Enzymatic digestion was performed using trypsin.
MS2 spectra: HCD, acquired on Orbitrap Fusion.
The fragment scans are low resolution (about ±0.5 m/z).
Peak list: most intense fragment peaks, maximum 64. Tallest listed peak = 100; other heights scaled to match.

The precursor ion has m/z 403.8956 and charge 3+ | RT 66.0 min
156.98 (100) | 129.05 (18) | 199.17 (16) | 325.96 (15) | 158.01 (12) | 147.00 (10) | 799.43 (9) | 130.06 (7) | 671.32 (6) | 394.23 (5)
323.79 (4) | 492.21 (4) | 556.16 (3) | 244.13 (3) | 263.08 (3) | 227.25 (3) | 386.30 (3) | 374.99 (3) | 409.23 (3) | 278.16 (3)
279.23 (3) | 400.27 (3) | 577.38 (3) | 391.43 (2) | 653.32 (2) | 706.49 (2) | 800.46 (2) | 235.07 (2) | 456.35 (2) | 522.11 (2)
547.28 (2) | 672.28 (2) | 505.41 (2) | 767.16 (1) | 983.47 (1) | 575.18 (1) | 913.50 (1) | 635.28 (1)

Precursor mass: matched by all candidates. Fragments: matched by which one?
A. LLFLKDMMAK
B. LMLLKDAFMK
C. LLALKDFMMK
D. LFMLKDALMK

LLALKDFMMK, option C. b and y ions matched: 4 for A, 2 for B, 11 for C and 6 for D.

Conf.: 99%
Fragment assignments:
* 129.05 = y1-H2O
* 147.00 = y1
* 199.17 = a2
* 227.25 = b2
* 278.16 = y2
* 400.27 = y6++
* 409.23 = y3
* 492.21 = y8++
* 556.16 = y4
* 653.32 = y5-H2O
* 671.32 = y5
* 672.28 = y5 M+1
* 799.43 = y6
* 800.46 = y6 M+1
* 983.47 = y8